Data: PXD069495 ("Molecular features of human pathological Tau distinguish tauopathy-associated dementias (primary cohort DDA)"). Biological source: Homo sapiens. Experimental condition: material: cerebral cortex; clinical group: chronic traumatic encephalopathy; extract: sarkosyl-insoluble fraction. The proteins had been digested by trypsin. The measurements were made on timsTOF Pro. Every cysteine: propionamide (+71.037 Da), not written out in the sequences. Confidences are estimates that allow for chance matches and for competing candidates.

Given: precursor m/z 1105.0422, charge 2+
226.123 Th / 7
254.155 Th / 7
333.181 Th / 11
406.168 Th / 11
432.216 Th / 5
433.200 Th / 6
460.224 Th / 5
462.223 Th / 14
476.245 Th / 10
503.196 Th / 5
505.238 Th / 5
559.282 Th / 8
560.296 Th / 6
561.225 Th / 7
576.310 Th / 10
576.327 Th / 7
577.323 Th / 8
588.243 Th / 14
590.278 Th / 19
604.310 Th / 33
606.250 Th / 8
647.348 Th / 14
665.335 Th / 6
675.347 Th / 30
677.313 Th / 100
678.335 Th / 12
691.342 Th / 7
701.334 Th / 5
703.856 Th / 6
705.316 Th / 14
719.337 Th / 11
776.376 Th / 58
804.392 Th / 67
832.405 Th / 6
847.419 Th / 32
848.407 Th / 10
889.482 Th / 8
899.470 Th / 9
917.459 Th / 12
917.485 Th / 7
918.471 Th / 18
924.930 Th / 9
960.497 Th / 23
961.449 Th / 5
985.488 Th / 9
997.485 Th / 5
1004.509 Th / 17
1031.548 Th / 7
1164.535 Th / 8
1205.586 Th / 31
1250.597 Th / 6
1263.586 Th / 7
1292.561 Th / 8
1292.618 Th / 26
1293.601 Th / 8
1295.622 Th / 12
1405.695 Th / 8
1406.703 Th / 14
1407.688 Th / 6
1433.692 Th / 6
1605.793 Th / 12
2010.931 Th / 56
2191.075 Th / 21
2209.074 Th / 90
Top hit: VVYGGGAAEISCALAVSQEADK [very strong, 99%]
Theoretical neutral mass: 2208.0732 Da
Explained intensity: 65%
Bond coverage: 15 of 21
Taxon: Homo sapiens
Residues the ladder does not order: Y3-G5, G6-A7, A20-K22
Peak annotations: y6 (677.313), prec (2209.074), b9 (804.392), y7 (776.376), y20 (2010.931), b7 (604.310), y8 (847.419), y11 (1205.586), b8 (675.347), y12 (1292.618), y9 (960.497), y5 (590.278), b11 (1004.509), y4 (462.223), y15 (1605.793), y3 (333.181), b5 (476.245), b10-18 (899.470), a10 (889.482), y13 (1405.695), b10 (917.485), y10 (1031.548), b15 (1433.692)